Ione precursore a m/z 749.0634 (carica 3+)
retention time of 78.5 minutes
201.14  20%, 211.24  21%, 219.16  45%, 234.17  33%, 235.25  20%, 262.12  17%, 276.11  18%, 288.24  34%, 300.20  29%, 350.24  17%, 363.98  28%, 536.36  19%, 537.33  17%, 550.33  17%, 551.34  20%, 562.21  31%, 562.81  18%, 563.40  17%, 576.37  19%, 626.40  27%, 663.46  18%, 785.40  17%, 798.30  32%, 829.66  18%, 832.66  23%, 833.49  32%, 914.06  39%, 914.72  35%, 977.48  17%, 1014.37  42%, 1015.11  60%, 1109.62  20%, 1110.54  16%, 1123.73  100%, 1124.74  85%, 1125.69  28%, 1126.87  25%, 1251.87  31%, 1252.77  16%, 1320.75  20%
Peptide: AFSLYADLLKPEVFDFIEK (fairly confident)
PTMs: none
Monoisotopic mass: 2244.1718 Da
Precursor mass error: -1.5 ppm
Observed mass: 2244.168 Da
Order not shown by the fragments: A1-F2, S3-L4, A6-L9, P11-D15, F16-I17, E18-K19
Fragment ions: 201.14: b2-H2O | 219.16: b2 | 276.11: y2 | 288.24: b3-H2O | 536.36: y4 | 562.21: b10++ or y9++ | 626.40: y10++ | 798.30: b14++ or y6 | 832.66: y14++ | 914.06: y15++ | 1014.37: y17++ | 1123.73: y9 | 1124.74: y9 isotope | 1251.87: y10 | 1252.77: y10 isotope

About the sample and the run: The sample under study is from Arabidopsis thaliana. Sample details: genotype: DCS4 overexpression (Flag tag); treatment: immunoprecipitation bait DCS4 (Flag tag). The protein sample was treated with trypsin for digestion. Acquisition: HCD on Orbitrap Fusion. Fragments were measured at unit resolution, so match them within 0.5 m/z.